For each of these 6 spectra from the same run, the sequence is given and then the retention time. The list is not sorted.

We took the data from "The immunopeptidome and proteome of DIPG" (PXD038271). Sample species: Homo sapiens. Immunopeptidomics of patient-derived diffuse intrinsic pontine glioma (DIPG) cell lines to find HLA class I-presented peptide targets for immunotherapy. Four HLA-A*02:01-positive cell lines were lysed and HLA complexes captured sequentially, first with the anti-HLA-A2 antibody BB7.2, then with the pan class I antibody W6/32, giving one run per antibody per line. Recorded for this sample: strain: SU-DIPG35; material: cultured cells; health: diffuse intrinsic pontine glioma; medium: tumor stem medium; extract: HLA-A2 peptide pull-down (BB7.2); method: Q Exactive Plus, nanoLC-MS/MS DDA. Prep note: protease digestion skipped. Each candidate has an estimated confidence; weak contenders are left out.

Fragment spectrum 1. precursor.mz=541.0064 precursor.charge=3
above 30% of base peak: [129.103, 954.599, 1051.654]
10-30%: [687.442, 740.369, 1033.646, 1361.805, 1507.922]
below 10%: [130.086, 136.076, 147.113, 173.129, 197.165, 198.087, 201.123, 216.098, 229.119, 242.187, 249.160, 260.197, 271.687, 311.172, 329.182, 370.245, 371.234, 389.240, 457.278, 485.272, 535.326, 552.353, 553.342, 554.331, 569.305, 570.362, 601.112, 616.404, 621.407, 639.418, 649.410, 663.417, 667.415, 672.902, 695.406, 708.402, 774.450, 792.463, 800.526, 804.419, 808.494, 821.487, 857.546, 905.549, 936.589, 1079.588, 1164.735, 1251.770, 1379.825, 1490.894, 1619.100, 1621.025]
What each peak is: 147.113 is y1+, 260.197 is y2+, 389.240 is y3+, 616.404 is y5+, 687.442 is y6+, 800.526 is y7+, 857.546 is y8+, 954.599 is y9+, 1051.654 is y10+, 1164.735 is y11+, 1251.770 is y12+, 1379.825 is y13+, 1507.922 is y14+, 242.187 is b2+, 370.245 is b3+, 457.278 is b4+, 570.362 is b5+, 667.415 is b6+, 821.487 is b8+, 1361.805 is b13+, 129.103 is y1-H2O+, 130.086 is y1-NH3+, 936.589 is y9-H2O+, 1033.646 is y10-H2O+, 1490.894 is y14-NH3+, 552.353 is b5-H2O+, 649.410 is b6-H2O+, 672.902 is b13-NH3++, 639.418 is a6+, 535.326 is precursor-NH3+++, 173.129 is SL-CO internal, 198.087 is QS-H2O internal, 201.123 is SL internal, 216.098 is QS internal, 311.172 is QSL-H2O internal, 329.182 is QSL internal
Peptide candidates:
- LKQSLPPGLAVKELK (almost certain, 99%)
RT (min): 41.4

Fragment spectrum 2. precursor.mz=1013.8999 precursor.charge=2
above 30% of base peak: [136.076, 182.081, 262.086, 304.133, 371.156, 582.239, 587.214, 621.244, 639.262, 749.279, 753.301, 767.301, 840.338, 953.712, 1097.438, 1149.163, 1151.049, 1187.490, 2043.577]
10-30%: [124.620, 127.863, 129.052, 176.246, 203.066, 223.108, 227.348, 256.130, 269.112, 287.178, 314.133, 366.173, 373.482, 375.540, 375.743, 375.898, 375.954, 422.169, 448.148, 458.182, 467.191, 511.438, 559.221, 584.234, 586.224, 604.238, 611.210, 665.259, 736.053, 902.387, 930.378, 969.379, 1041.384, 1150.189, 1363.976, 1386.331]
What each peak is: 182.081 is y1+, 269.112 is y2+, 582.239 is y5+, 639.262 is y6+, 753.301 is y7+, 840.338 is y8+, 969.379 is y9+, 1097.438 is y10+, 304.133 is b3+, 604.238 is b6+, 767.301 is b7+, 930.378 is b8+, 621.244 is y6-H2O+, 586.224 is b6-H2O+, 587.214 is b6-NH3+, 1041.384 is b9-NH3+, 203.066 is DS internal, 256.130 is GPT internal, 262.086 is M[+15.9949]N internal, 314.133 is PTD internal, 371.156 is GPTD internal, 448.148 is M[+15.9949]NGE internal, 584.234 is EYYQ internal, 136.076 is imm(Y)
Peptide candidates:
- GVM[+15.9949]NGEYYQESNGPTDSY (almost certain, 99%)
RT (min): 45.9

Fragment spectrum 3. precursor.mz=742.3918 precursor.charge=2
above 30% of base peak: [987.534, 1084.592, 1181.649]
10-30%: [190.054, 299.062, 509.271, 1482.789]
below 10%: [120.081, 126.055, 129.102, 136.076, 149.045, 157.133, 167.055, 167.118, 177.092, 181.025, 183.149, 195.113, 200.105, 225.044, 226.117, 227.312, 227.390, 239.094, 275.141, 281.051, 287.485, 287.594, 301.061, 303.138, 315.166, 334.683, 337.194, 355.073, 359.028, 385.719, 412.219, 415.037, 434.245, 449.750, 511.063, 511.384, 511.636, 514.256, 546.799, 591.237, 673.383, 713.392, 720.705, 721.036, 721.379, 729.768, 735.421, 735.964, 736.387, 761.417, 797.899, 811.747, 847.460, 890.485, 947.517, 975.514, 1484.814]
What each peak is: 315.166 is y3+, 412.219 is y4+, 509.271 is y5+, 890.485 is y8+, 987.534 is y9+, 1084.592 is y10+, 1181.649 is y11+, 190.054 is b1+, 303.138 is b2+, 847.460 is b7+, 975.514 is b8+, 200.105 is y2-H2O+, 275.141 is a2+, 947.517 is a8+, 167.118 is PP-CO internal, 195.113 is PP internal, 226.117 is QP internal, 673.383 is PPPPRQ internal
Peptide candidates:
- [+42.0106]-M[+15.9949]LPPPPRQPPPQA (almost certain, 99%)
RT (min): 48.0

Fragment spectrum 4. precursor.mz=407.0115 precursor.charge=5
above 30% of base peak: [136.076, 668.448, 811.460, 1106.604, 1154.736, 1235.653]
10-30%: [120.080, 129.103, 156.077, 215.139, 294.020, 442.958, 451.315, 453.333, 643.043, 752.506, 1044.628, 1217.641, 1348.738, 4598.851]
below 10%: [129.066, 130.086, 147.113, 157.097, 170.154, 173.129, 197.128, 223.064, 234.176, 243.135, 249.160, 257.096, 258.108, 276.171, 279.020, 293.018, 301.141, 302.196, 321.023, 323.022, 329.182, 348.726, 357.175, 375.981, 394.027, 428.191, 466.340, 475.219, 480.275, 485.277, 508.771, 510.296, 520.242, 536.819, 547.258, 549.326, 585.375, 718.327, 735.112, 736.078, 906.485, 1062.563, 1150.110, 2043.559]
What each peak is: 156.077 is y1+, 549.326 is y4+, 906.485 is y7+, 510.296 is y8++, 1106.604 is y9+, 1235.653 is y10+, 1348.738 is y11+, 157.097 is b2+, 357.175 is b4+, 520.242 is b5+, 1217.641 is y10-H2O+, 129.103 is a2+, 329.182 is a4+, 258.108 is GAE internal, 136.076 is imm(Y)
Peptide candidates:
- VGAEYYLESLNKDKKHH (almost certain, 99%)
RT (min): 36.3

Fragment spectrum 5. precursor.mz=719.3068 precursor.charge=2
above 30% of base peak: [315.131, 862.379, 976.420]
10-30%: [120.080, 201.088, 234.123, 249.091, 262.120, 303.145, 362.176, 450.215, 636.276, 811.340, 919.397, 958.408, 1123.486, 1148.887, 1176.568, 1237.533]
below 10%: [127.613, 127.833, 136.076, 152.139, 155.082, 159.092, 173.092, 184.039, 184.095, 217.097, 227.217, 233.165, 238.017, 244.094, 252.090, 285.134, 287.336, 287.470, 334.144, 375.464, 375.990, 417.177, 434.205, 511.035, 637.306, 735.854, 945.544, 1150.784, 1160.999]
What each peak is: 303.145 is y2+, 450.215 is y3+, 636.276 is y5+, 862.379 is y7+, 919.397 is y8+, 976.420 is y9+, 1123.486 is y10+, 1237.533 is y11+, 201.088 is b2+, 315.131 is b3+, 285.134 is y2-H2O+, 958.408 is y9-H2O+, 173.092 is a2+, 155.082 is GP internal, 234.123 is NF-CO internal, 244.094 is EN internal, 262.120 is NF internal, 120.080 is imm(F)
Peptide candidates:
- AENFGGPEGEFHF (almost certain, 99%)
RT (min): 61.3

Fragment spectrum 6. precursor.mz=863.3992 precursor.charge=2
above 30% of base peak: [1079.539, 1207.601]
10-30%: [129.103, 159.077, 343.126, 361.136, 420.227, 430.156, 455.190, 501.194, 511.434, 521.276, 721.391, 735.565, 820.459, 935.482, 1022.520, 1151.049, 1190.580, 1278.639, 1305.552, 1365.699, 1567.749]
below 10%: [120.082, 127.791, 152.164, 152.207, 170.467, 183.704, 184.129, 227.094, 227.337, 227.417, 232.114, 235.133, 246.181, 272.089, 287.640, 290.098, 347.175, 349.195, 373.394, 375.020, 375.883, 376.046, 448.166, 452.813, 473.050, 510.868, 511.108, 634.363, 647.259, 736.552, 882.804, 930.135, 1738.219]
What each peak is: 246.181 is y2+, 349.195 is y3+, 420.227 is y4+, 521.276 is y5+, 634.363 is y6+, 721.391 is y7+, 820.459 is y8+, 935.482 is y9+, 1022.520 is y10+, 1079.539 is y11+, 1207.601 is y12+, 1278.639 is y13+, 1567.749 is y16+, 159.077 is b2+, 361.136 is b4+, 448.166 is b5+, 647.259 is b7+, 1190.580 is y12-NH3+, 343.126 is b4-H2O+, 430.156 is b5-H2O+, 501.194 is b6-H2O+, 272.089 is SSD-H2O internal, 290.098 is SSD internal
Peptide candidates:
- ASSDSAQGSDVSLTACKV (almost certain, 99%)
RT (min): 45.2